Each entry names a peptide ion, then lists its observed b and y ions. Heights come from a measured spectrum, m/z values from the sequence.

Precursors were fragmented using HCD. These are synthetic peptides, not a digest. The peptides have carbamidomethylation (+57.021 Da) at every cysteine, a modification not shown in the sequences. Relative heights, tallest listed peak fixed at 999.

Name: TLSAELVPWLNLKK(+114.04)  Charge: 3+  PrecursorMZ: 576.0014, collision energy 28
215.139 [250] b2
261.156 [70] y1
302.171 [40] b3
365.235 [20] y5++
373.208 [40] b4
389.251 [60] y2
458.274 [10] y6++
502.251 [80] b5
502.335 [60] y3
506.801 [999] y7++
556.335 [90] y8++
615.335 [140] b6
616.378 [260] y4
677.398 [20] y10++
712.917 [10] y11++
714.403 [90] b7
729.462 [240] y5
756.433 [50] y12++
811.456 [20] b8
915.541 [110] y6
997.535 [30] b9
1012.594 [859] y7
1111.662 [40] y8

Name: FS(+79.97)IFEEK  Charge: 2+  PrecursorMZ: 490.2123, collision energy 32
147.113 [849] y1
276.155 [709] y2
315.074 [180] b2
405.198 [639] y3
552.266 [999] y4
665.350 [340] y5

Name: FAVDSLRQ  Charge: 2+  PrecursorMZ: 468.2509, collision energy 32
147.076 [60] y1
219.113 [559] b2
303.178 [40] y2
318.181 [10] b3
416.262 [50] y3
503.294 [549] y4
618.321 [869] y5
717.389 [999] y6
788.426 [450] y7
789.425 [170] b7

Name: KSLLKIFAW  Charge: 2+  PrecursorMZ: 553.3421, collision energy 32
205.097 [999] y1
216.134 [128] b2
276.134 [602] y2
329.218 [90] b3
415.779 [38] b7++
423.203 [77] y3
442.302 [333] b4
451.297 [90] b8++
536.287 [51] y4
570.397 [205] b5
664.382 [282] y5
683.481 [218] b6
777.466 [243] y6
830.550 [256] b7
890.550 [231] y7
901.587 [474] b8
977.582 [449] y8

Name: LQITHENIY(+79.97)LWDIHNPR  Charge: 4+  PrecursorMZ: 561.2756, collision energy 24
242.150 [270] b2
262.140 [20] y4++
272.172 [20] y2
318.682 [140] y5++
376.196 [20] y6++
386.215 [50] y3
418.717 [20] b7++
469.236 [30] y7++
469.559 [10] y10+++
523.274 [50] y4
525.778 [20] y8++
596.274 [130] y13+++
596.774 [20] b9++
629.956 [220] y14+++
647.292 [80] y9++
667.651 [999] y15+++
710.337 [200] y16+++
751.385 [20] y6
760.856 [20] y11++
825.377 [20] y12++
836.426 [50] b7
944.431 [10] y14++

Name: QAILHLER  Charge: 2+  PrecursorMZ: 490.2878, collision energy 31
175.119 [280] y1
200.103 [240] b2
277.656 [440] y4++
304.162 [150] y2
313.187 [190] b3
334.198 [220] y5++
390.740 [100] y6++
417.246 [470] y3
426.271 [60] b4
554.305 [999] y4
563.330 [10] b5
667.389 [809] y5
780.473 [629] y6
851.510 [140] y7

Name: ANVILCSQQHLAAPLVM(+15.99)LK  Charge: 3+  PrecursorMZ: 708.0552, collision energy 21
186.087 [330] b2
285.156 [430] b3
358.722 [30] y6++
398.240 [220] b4
511.324 [70] b5
554.831 [10] y10++
632.827 [20] b11++
668.346 [50] b12++
671.354 [30] b6
682.890 [30] y12++
703.864 [60] b13++
716.438 [100] y6
726.406 [140] y13++
758.387 [10] b7
787.475 [60] y7
806.421 [509] y14++
858.512 [30] y8
862.963 [999] y15++
886.445 [10] b8
919.505 [779] y16++
969.039 [170] y17++

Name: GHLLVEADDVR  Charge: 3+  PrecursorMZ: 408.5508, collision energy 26
175.119 [140] y1
195.088 [160] b2
252.624 [50] y4++
274.187 [999] y2
288.143 [60] y5++
308.172 [599] b3
325.187 [20] b6++
389.214 [400] y3
421.256 [749] b4
504.241 [679] y4
520.324 [559] b5
575.278 [789] y5
649.367 [300] b6
704.321 [240] y6
720.404 [20] b7

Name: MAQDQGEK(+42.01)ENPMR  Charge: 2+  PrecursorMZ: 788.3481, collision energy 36
175.119 [300] y1
203.085 [140] b2
331.143 [120] b3
403.212 [659] y3
446.170 [90] b4
517.255 [559] y4
646.298 [250] y5
816.403 [480] y6
945.446 [110] y7
1002.467 [999] y8
1130.526 [350] y9
1245.553 [769] y10
1373.611 [100] y11

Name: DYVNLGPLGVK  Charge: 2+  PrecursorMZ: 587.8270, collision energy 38
147.113 [140] y1
246.181 [60] y2
279.098 [989] b2
303.203 [330] y3
378.166 [120] b3
416.287 [50] y4
492.209 [20] b4
513.340 [410] y5
570.361 [999] y6
605.293 [30] b5
683.445 [400] y7
797.488 [709] y8
896.556 [320] y9

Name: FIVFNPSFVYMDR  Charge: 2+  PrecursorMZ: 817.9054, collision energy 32
175.119 [240] y1
261.160 [859] b2
290.146 [30] y2
360.228 [250] b3
421.186 [40] y3
507.297 [20] b4
507.739 [100] y8++
584.250 [160] y4
621.340 [10] b5
683.318 [130] y5
830.387 [150] y6
917.419 [110] y7
1014.471 [999] y8
1128.514 [350] y9
1275.583 [390] y10
1374.651 [220] y11

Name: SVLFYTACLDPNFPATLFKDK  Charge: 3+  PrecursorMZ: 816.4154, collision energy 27
147.113 [71] y1
187.108 [833] b2
262.140 [48] y2
300.192 [856] b3
390.235 [119] y3
447.260 [214] b4
460.266 [214] y8++
537.303 [119] y4
610.324 [71] b5
639.348 [333] y11++
650.387 [71] y5
696.862 [143] y12++
751.435 [119] y6
753.404 [48] y13++
822.472 [71] y7
833.419 [333] y14++
868.937 [404] y15++
919.461 [476] y16++
919.525 [309] y8
1000.993 [999] y17++
1055.523 [48] b9
1074.527 [666] y18++
1131.069 [428] y19++
1180.636 [48] y10
1277.689 [951] y11
1392.716 [238] y12
1665.830 [95] y14

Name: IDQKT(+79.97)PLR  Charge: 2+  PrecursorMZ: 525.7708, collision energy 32
175.119 [280] y1
229.118 [190] b2
288.203 [30] y2
347.686 [80] y5++
357.177 [200] b3
385.256 [999] y3
411.715 [370] y6++
469.229 [729] y7++
485.272 [130] b4
566.270 [120] y4
694.365 [180] y5
822.423 [120] y6
937.450 [200] y7